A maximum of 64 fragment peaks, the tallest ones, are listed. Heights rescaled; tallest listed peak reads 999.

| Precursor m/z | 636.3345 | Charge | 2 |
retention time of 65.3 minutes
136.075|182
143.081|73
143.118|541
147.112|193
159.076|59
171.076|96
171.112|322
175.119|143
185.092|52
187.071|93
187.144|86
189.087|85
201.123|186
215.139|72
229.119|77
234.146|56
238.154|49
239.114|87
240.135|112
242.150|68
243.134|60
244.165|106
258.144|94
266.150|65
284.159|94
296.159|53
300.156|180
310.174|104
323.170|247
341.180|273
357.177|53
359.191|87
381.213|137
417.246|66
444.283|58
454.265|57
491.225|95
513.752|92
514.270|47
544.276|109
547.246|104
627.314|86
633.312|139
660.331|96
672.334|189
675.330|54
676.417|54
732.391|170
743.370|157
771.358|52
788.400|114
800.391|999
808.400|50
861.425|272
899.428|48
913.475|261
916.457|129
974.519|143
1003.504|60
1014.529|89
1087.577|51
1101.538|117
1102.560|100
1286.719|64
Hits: {"GLSTIGAGAYAYK": "99%"}
Mods: none | Precursor error: -1.0 ppm | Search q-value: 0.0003 | Peptide ends: one end was not made by the enzyme
Fragment matches: 136.08 (imm. Y), 143.12 (a2), 147.11 (y1), 171.08 (internal ST-H2O), 171.11 (b2), 187.14 (internal TI-CO), 189.09 (internal ST), 201.12 (internal LS), 215.14 (internal TI), 240.14 (b3-H2O), 242.15 (internal IGA), 258.14 (b3), 310.17 (y2), 341.18 (b4-H2O), 359.19 (b4), 381.21 (y3), 454.27 (b5-H2O), 544.28 (y4), 672.33 (y6), 743.37 (y7), 800.39 (y8), 913.48 (y9), 1014.53 (y10)

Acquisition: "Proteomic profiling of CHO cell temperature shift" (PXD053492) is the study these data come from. Taxon: Cricetulus griseus. Recorded for this sample: strain: CHO-K1 (monoclonal antibody producing); material: cells; medium: SFM-II; treatment: temperature shift to 31 °C. The proteins had been digested by trypsin. Precursors were fragmented using HCD; instrument: Orbitrap Eclipse.